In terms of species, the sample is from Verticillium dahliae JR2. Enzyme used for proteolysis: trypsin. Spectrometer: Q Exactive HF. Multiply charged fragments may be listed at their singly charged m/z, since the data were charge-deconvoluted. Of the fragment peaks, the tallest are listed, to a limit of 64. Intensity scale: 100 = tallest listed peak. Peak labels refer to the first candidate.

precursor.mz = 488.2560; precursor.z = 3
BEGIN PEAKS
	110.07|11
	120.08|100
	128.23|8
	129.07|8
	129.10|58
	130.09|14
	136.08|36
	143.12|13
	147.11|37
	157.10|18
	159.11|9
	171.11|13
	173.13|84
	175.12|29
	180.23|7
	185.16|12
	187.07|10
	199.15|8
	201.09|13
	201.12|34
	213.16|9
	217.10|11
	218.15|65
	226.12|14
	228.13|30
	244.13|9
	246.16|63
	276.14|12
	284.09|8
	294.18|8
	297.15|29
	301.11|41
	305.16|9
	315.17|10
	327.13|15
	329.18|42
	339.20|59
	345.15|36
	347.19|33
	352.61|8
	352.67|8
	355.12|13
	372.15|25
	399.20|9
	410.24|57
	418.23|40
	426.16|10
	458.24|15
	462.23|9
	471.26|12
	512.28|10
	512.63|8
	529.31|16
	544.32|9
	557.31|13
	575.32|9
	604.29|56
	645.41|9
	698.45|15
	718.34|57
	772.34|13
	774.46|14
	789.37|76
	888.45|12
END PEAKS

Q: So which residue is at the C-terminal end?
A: Lysine, K.

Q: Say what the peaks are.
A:
| m/z | ion |
|---|---|
| 147.11 | y(1) +K |
| 218.15 | y(2) +A |
| 347.19 | y(3) +E |
| 418.23 | y(4) +A |
| 604.29 | y(6) +DA |
| 718.34 | y(7) +N |
| 789.37 | y(8) +A |
| 888.45 | y(9) +V |
| 157.10 | b(2) +VG |
| 228.13 | b(3) +A |
| 462.23 | b(5) +FS |
| 575.32 | b(6) +I |
| 130.09 | y(1)-NH3 |
| 201.12 | y(2)-NH3 |
| 329.18 | y(3)-H2O |
| 471.26 | y(5)-H2O |
| 557.31 | b(6)-H2O |
| 129.10 | a(2) |
| 129.07 | GA internal |
| 143.12 | VA-CO internal |
| 171.11 | VA internal |
| 185.16 | IV-CO internal |
| 187.07 | DA internal |
| 201.09 | AE internal |
| 213.16 | IV internal |
| 276.14 | GAF internal |
| 301.11 | AND internal |
| 372.15 | ANDA internal |
| 120.08 | immonium F |

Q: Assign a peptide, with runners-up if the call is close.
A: VGAFSIVANDAAEAK
Est. probability: 99%

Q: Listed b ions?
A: b2, b3, b5 and b6.

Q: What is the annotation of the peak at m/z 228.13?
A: The ion at m/z 228.13 is b(3), corresponding to the first 3 residues (VGA), charge 1+.